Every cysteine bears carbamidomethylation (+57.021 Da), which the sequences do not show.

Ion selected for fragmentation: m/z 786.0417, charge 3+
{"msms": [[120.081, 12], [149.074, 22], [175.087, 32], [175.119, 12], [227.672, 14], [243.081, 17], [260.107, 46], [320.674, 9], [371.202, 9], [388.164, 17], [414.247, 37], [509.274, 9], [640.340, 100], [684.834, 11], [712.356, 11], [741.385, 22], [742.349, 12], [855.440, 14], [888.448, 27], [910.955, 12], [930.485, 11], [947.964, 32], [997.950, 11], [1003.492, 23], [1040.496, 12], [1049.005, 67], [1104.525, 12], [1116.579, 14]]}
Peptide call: MQW[Oxidation]GQLLDHDLDFTPEPAAR
Est. probability: 99%
Mods: oxidation on W3
Molecular formula: C104H154N28O33S
Mass error: +3.3 ppm
Explained intensity: 82%
Protein: Myeloperoxidase (MPO, P05164)
Protein positions: 253-272
Taxon: Homo sapiens
Order not shown by the fragments: M1-Q2, G4-Q5, H9-D10, P15-E16, P17-A19
Annotation: imm F (120.081), y1 (175.119), b2-NH3 (243.081), b2 (260.107), y6²⁺ (320.674), y7²⁺ (371.202), int QW[Oxidation]G (388.164), y4 (414.247), y6 (640.340), y12²⁺ (684.834), y7 (741.385), y13²⁺ (742.349), y15²⁺ (855.440), y8 (888.448), y16-NH3²⁺ (910.955), y17²⁺ (947.964), y9 (1003.492), y18-NH3²⁺ (1040.496), y18²⁺ (1049.005), y19-NH3²⁺ (1104.525), y10 (1116.579)

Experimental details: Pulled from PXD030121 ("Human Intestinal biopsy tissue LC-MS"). Material from Homo sapiens was analysed. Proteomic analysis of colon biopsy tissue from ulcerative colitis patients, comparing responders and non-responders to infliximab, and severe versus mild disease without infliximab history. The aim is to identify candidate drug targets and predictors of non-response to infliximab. Sample conditions: material: colon biopsy tissue; clinical group: severe ulcerative colitis; treatment: none (no infliximab history). Digestion: trypsin. Measured on Orbitrap Exploris 480 (HCD).